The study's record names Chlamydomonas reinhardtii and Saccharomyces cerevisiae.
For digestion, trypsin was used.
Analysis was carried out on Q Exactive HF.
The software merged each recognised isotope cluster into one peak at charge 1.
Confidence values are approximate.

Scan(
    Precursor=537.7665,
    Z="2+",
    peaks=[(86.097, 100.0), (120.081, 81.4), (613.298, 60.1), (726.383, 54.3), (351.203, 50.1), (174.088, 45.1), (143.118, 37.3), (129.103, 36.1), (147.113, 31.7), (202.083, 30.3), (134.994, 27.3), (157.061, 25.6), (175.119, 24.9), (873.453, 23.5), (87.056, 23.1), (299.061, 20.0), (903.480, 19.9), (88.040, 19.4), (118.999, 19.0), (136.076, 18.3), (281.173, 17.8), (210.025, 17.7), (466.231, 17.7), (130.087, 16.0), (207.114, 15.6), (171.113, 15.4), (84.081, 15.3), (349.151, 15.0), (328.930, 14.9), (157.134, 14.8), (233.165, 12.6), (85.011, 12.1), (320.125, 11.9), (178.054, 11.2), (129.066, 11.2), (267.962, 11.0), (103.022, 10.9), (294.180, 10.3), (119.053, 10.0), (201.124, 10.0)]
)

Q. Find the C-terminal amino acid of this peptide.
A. Lysine, K.

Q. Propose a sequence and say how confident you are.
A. NSFLFDGFK (confidence 0.99)

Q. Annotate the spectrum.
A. [(84.081, "K-NH3 immonium"), (86.097, "L/I immonium"), (87.056, "a1"), (88.040, "D immonium"), (120.081, "F immonium"), (129.103, "y1-H2O"), (130.087, "y1-NH3"), (147.113, "y1"), (174.088, "a2"), (202.083, "b2"), (294.180, "y2"), (320.125, "FDG internal"), (349.151, "b3"), (351.203, "y3"), (466.231, "y4"), (613.298, "y5"), (726.383, "y6"), (873.453, "y7")]

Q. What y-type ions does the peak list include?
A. y1, y2, y3, y4, y5, y6 and y7.

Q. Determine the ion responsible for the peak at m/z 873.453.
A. The peak at m/z 873.453 is assigned to y7, which represents the last 7 residues (FLFDGFK), charge 1+.

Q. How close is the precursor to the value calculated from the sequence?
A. By calculation the m/z is 537.7664, which means an error of +0.2 ppm.

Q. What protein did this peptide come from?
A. Putative alanyl-tRNA editing protein alaX (YNL040W, P53960, Saccharomyces cerevisiae), residues 18 to 26.